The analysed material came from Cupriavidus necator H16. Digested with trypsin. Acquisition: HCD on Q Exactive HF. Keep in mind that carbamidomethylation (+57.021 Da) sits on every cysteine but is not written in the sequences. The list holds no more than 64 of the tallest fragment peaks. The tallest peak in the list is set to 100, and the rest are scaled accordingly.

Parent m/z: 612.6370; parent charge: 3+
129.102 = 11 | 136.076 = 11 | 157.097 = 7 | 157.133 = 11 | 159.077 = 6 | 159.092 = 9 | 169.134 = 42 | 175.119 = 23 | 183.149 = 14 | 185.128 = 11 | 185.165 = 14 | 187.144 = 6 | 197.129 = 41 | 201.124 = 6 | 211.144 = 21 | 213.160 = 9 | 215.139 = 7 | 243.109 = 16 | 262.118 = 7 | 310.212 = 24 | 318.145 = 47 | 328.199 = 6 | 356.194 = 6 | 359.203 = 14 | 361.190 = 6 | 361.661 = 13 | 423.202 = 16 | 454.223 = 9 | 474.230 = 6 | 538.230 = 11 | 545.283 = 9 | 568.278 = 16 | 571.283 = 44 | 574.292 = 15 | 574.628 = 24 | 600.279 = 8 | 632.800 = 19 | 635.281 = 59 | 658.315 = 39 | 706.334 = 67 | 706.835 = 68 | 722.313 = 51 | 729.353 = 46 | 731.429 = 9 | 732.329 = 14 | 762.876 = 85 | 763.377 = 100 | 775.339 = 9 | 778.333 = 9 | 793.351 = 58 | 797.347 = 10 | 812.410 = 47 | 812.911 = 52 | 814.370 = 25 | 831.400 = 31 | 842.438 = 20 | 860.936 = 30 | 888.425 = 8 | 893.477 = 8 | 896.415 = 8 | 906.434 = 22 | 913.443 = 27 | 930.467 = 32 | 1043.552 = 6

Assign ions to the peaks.
175.119  y_1
423.202  y_3
538.230  y_4
635.281  y_5
318.145  y_5(2+)
722.313  y_6
361.661  y_6(2+)
793.351  y_7
906.434  y_8
243.109  b_3
356.194  b_4
732.329  b_7
831.400  b_8
930.467  b_9
1043.552  b_10
359.203  y_3-64
474.230  y_4-64
571.283  y_5-64
658.315  y_6-64
729.353  y_7-64
775.339  y_7-18
842.438  y_8-64
888.425  y_8-18
600.279  b_6-17
814.370  b_8-17
913.443  b_9-17
328.199  a_4

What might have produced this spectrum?
AGNLNFDVVIASPDTM[+15.9949]R
Confidence: confident

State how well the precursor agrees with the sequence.
Computed m/z 612.6367, giving +0.4 ppm error.

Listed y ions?
y1, y3, y4, y5, y6, y7 and y8.

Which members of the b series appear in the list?
b3, b4, b7, b8, b9 and b10.

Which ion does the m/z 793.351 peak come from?
The ion y_7 accounts for m/z 793.351: the last 7 residues (ASPDTMR), charge 1+.